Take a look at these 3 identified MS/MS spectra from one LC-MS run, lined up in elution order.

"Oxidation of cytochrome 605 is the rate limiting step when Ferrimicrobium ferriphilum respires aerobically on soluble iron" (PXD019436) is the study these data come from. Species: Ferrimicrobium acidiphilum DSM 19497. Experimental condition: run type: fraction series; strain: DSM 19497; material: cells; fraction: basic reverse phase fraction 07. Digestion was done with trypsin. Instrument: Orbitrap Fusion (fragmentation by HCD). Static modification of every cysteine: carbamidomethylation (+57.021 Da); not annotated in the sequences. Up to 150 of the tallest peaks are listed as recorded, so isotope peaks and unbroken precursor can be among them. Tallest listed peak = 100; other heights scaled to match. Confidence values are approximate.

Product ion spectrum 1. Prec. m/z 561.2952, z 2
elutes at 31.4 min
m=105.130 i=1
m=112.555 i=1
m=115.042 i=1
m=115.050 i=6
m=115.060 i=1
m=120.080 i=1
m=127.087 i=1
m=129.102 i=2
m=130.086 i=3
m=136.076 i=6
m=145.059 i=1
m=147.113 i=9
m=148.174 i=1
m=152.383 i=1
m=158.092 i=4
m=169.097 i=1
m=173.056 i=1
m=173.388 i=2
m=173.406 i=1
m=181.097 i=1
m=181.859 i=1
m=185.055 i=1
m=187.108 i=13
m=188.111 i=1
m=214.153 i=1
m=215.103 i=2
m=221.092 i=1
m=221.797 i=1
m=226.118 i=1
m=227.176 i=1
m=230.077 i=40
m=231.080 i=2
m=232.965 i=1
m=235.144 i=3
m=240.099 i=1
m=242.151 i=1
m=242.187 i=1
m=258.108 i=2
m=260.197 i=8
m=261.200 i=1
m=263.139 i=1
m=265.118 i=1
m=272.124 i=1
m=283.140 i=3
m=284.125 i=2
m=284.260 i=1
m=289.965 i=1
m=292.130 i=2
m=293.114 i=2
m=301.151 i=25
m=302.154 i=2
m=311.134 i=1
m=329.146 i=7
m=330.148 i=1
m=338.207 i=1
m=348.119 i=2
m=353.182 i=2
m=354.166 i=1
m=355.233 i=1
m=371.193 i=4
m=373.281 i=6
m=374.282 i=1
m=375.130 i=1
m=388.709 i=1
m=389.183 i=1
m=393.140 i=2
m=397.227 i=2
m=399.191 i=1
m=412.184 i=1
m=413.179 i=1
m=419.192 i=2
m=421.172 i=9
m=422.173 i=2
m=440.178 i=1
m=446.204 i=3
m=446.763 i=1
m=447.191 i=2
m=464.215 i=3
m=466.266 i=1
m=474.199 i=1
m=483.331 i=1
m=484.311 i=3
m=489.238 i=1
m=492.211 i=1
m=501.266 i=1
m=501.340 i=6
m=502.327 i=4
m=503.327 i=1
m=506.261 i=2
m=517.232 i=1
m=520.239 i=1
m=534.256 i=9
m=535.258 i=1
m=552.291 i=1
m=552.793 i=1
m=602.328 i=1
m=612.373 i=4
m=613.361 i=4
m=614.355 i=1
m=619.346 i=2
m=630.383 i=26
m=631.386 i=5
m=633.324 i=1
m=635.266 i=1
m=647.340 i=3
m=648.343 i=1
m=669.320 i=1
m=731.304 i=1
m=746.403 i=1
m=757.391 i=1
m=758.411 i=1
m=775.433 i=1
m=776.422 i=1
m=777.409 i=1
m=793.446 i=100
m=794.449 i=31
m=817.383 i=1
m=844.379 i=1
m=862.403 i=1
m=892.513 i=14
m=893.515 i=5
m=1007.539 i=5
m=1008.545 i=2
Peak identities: 147.113 is y1 +K; 260.197 is y2 +L; 373.281 is y3 +L; 501.340 is y4 +Q; 630.383 is y5 +Q(+0.98); 793.446 is y6 +Y; 397.227 is y6 2+; 892.513 is y7 +V; 446.763 is y7 2+; 1007.539 is y8 +D; 115.050 is b2 +GG; 230.077 is b3 +D; 329.146 is b4 +V; 492.211 is b5 +Y; 862.403 is b8 +Q(+0.98)QL; 129.102 is y1-H2O; 130.086 is y1-NH3; 242.187 is y2-H2O; 483.331 is y4-H2O; 484.311 is y4-NH3; 613.361 is y5-NH3; 776.422 is y6-NH3; 311.134 is b4-H2O; 474.199 is b5-H2O; 731.304 is b7-H2O; 844.379 is b8-H2O; 301.151 is a4; 464.215 is a5; 552.291 is precursor-H2O 2+; 145.059 is int(GD-CO); 173.056 is int(GD); 187.108 is int(DV-CO); 215.103 is int(DV); 227.176 is int(LL); 235.144 is int(VY-CO); 242.151 is int(QL); 258.108 is int(Q(+0.98)Q); 263.139 is int(VY); 265.118 is int(YQ(+0.98)-CO); 272.124 is int(GDV); 293.114 is int(YQ(+0.98)); 355.233 is int(QLL); 371.193 is int(Q(+0.98)QL); 421.172 is int(YQ(+0.98)Q); 520.239 is int(VYQ(+0.98)Q); 534.256 is int(YQ(+0.98)QL); 136.076 is imm. Y; 188.111 is int(DV-CO) isotope; 231.080 is b3 isotope; 261.200 is y2 isotope; 302.154 is a4 isotope; 330.148 is b4 isotope; 374.282 is y3 isotope; 422.173 is int(YQ(+0.98)Q) isotope; 535.258 is int(YQ(+0.98)QL) isotope; 552.793 is precursor-H2O 2+ isotope; 631.386 is y5 isotope; 794.449 is y6 isotope; 893.515 is y7 isotope; 1008.545 is y8 isotope
Shortlist:
1. GGDVYQ(+0.98)QLLK (prob. 0.85)
2. GGDVYQQ(+0.98)LLK (prob. 0.15)
The site of the modification is ambiguous.
Theoretical neutral mass: 1120.5764 Da; Precursor mass error: -0.5 ppm; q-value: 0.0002

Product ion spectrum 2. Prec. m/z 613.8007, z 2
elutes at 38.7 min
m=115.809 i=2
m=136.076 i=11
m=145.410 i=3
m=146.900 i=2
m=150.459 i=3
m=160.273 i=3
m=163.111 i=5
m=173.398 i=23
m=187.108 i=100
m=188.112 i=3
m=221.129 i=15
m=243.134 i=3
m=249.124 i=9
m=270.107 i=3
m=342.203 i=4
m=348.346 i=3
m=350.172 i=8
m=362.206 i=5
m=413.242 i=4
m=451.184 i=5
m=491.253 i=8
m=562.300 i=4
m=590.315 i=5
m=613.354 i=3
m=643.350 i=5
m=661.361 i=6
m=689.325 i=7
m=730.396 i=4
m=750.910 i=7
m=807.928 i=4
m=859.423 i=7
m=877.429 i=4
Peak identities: 187.108 is y2 +PA; 350.172 is y3 +Y; 249.124 is b2 +TF; 362.206 is b3 +L; 491.253 is b4 +E; 590.315 is b5 +V; 661.361 is b6 +A; 877.429 is b8 +SE; 643.350 is b6-H2O; 859.423 is b8-H2O; 221.129 is a2; 243.134 is int(LE); 342.203 is int(LEV); 413.242 is int(LEVA); 451.184 is int(ASEY); 136.076 is imm. Y; 188.112 is y2 isotope
Shortlist:
1. TFLEVASEYPA (prob. 0.99)
Theoretical neutral mass: 1225.5867 Da; Precursor mass error: +0.1 ppm; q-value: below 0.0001

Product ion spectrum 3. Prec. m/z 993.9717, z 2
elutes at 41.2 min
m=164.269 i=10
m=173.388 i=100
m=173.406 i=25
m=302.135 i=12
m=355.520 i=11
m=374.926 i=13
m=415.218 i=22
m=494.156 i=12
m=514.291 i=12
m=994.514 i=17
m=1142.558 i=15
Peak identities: 1142.558 is y9; 302.135 is b3 +ATE; 415.218 is b4 +L; 514.291 is b5 +V
Shortlist:
1. ATELVESDPTYVM(+15.99)LQQF (prob. 0.85)
Theoretical neutral mass: 1985.9292 Da; Precursor mass error: -0.2 ppm; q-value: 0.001